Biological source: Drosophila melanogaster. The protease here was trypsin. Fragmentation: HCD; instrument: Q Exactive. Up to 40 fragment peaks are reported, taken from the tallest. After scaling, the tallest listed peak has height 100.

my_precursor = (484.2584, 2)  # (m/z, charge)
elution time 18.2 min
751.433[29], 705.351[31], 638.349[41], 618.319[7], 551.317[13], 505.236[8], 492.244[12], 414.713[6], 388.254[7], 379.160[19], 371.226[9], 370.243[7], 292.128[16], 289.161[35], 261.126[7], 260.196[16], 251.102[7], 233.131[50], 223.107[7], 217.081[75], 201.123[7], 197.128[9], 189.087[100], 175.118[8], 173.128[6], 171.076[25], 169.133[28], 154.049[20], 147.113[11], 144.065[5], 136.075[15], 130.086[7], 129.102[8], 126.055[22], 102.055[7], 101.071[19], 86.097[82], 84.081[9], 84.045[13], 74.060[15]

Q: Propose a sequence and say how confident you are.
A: SEISYQIK (almost certain, 99%)

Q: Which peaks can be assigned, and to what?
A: 147.11 y1 +K, 260.20 y2 +I, 388.25 y3 +Q, 551.32 y4 +Y, 638.35 y5 +S, 751.43 y6 +I, 217.08 b2 +SE, 129.10 y1-H2O, 130.09 y1-NH3, 370.24 y3-H2O, 371.23 y3-NH3, 189.09 a2, 173.13 internal-IS-CO, 201.12 internal-IS, 223.11 internal-SY-CO, 251.10 internal-SY, 292.13 internal-YQ, 379.16 internal-SYQ, 492.24 internal-ISYQ, 84.05 Imm-E-H2O, 84.08 Imm-K-NH3, 86.10 Imm-L/I, 101.07 Imm-Q, 102.06 Imm-E, 136.08 Imm-Y